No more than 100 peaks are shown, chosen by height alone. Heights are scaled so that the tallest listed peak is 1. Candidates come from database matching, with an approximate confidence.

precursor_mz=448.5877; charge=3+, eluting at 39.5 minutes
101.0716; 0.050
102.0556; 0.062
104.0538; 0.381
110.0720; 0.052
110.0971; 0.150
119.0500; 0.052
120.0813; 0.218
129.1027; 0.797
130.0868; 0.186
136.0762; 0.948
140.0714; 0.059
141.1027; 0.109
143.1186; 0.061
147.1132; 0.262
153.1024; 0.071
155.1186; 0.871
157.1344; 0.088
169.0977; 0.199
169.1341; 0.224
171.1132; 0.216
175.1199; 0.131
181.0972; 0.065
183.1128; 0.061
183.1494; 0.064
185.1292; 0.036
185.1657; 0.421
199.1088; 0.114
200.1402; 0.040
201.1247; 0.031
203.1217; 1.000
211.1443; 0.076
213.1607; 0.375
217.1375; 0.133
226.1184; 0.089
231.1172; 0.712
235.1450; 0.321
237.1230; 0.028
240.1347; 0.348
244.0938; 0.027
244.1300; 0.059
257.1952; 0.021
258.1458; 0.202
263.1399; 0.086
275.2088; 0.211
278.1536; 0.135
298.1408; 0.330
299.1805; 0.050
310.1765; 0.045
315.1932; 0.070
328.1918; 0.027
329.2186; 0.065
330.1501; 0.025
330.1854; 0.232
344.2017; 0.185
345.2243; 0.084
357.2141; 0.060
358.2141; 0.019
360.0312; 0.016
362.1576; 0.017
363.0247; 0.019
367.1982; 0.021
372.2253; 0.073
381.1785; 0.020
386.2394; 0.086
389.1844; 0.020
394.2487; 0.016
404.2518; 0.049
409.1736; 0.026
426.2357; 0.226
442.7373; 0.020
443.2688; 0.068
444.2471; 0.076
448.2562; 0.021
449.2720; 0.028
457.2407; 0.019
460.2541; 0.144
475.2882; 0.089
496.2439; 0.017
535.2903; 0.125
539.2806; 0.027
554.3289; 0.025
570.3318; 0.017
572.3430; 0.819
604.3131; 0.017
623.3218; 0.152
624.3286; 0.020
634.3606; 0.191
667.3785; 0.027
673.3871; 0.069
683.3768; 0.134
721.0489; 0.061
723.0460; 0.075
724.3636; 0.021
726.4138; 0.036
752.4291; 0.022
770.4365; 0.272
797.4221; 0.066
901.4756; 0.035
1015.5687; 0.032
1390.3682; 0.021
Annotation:
| m/z | ion |
|---|---|
| 147.1132 | y1 |
| 275.2088 | y2 |
| 404.2518 | y3 |
| 475.2882 | y4 |
| 572.3430 | y5 |
| 673.3871 | y6 |
| 770.4365 | y7 |
| 901.4756 | y8 |
| 231.1172 | b2 |
| 330.1854 | b3 |
| 443.2688 | b4 |
| 129.1027 | y1-H2O |
| 130.0868 | y1-NH3 |
| 386.2394 | y3-H2O |
| 554.3289 | y5-H2O |
| 328.1918 | y6-H2O++ |
| 752.4291 | y7-H2O |
| 442.7373 | y8-NH3++ |
| 203.1217 | a2 |
| 298.1408 | int. PAE |
| 330.1501 | int. MPT |
| 344.2017 | int. MVL |
| 367.1982 | int. PTPA |
| 426.2357 | int. PAEK |
| 496.2439 | int. PTPAE |
| 102.0556 | Imm-E |
| 104.0538 | Imm-M |
What it could be: {"VMVLMPTPAEKK": "very strong, 99%"}
Chemical formula: C60H106N14O16S2 | Explained intensity: 43% | From protein: Protein GrpE (grpE, A0AA87NVC7) | Residues: 233-244

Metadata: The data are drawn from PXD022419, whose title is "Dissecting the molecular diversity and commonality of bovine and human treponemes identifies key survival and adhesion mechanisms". Recorded for this sample: organism: Treponema sp. T19; material: cell pellet. The proteins had been digested by trypsin. Mass spectrometer used: Q Exactive.